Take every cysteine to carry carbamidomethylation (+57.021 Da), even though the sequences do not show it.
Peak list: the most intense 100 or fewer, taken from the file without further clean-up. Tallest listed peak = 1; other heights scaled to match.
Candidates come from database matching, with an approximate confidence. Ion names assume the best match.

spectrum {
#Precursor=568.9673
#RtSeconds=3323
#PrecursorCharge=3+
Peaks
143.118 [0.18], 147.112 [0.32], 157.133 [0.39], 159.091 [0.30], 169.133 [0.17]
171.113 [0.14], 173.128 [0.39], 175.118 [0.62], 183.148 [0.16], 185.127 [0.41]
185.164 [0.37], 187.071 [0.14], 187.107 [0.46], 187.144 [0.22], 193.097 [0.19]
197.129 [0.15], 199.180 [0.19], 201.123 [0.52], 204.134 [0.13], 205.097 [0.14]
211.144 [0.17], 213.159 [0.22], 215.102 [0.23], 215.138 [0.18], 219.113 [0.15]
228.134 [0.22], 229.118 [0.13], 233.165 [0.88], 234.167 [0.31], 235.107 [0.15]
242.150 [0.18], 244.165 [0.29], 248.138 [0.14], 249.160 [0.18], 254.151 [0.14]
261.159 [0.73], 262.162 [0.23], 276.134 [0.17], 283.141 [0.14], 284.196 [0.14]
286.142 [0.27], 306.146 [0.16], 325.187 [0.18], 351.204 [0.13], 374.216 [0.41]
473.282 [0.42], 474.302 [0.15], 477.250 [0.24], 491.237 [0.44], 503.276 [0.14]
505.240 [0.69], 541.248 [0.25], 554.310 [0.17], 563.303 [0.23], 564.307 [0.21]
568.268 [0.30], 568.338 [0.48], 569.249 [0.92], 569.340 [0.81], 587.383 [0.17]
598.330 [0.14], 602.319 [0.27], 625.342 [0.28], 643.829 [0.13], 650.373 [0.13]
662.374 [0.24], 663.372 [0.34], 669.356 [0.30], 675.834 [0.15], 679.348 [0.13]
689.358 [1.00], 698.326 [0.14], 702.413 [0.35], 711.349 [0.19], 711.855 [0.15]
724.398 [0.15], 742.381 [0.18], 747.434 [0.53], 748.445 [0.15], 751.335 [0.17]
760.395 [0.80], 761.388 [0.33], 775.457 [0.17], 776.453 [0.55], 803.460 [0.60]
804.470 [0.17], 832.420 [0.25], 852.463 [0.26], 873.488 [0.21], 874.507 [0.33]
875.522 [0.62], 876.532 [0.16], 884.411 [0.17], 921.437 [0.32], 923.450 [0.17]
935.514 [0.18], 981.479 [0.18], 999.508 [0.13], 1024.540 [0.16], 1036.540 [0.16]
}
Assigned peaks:
y1	175.118
b2	185.127
a2	157.133
y5	625.342
y7	852.463
precursor-17(3+)	563.303
y12(2+)	711.349
b9	981.479
y4	554.310
y6	724.398
y12(2+) M+1	711.855
y11(2+)	675.834
b3	284.196
y12-64(2+)	679.348
y8	999.508
y11-64(2+)	643.829
Rank 1: ALVAGFFM[Oxidation]QVAHLER
Reliability: very likely
Mods: oxidation on M8; Elemental formula: C78H121N21O20S; Matched intensity: 13%; Precursor neutral mass: 1703.880 Da; Residues the ladder does not order: A1-L2, G5-F7, H12-E14

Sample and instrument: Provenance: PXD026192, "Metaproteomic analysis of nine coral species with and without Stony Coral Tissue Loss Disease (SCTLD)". Experimental condition: organism: Meandrina meandrites; material: coral nubbin (tissue with skeleton). Protein cleavage by trypsin. Mass spectrometer: Orbitrap Fusion Lumos.